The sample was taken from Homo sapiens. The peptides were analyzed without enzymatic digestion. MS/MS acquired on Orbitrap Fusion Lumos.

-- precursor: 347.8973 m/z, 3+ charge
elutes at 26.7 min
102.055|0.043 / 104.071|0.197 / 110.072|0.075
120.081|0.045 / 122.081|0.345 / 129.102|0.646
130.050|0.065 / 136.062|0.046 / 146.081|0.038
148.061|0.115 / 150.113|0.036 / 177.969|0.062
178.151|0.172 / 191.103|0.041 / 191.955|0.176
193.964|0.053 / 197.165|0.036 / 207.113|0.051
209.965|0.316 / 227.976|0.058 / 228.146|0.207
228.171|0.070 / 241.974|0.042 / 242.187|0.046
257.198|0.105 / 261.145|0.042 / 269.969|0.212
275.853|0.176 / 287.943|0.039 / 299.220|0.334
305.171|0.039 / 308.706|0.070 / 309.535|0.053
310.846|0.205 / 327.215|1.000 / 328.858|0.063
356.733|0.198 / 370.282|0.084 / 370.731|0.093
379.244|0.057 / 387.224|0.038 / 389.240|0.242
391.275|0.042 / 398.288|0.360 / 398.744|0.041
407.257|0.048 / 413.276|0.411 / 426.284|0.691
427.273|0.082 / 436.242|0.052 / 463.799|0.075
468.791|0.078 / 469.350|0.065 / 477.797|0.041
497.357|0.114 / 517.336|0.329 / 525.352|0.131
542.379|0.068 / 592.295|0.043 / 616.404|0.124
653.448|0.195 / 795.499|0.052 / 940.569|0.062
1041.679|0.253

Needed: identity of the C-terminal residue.
E = glutamate.

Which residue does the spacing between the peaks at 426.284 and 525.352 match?
gap=99.068; residue=valine (V); residue mass=99.068

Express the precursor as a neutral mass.
1040.670 Da [(m/z − 1.00728) × 3].

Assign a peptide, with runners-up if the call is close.
RAVVVKKIE (prob. 99%)

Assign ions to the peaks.
327.215: b3, 426.284: b4, 398.288: a4, 299.220: a3, 517.336: y4, 1041.679: parent, 389.240: y3, 228.146: b2, 653.448: b6, 525.352: b5, 616.404: y5, 148.061: y1, 497.357: a5, 370.282: int. KKI, 308.706: y5(2+), 469.350: int. VKKI, 130.050: y1-H2O, 102.055: E immonium, 261.145: y2, 391.275: b7(2+)

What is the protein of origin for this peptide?
Keratin, type II cytoskeletal 8 (KRT8, P05787), residues 459 to 467.

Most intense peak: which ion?
That peak, m/z 327.215, is b3: the first 3 residues (RAV), charge 1+.

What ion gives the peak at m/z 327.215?
That peak, m/z 327.215, is b3: the first 3 residues (RAV), charge 1+.

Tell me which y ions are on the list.
y1, y2, y3, y4 and y5.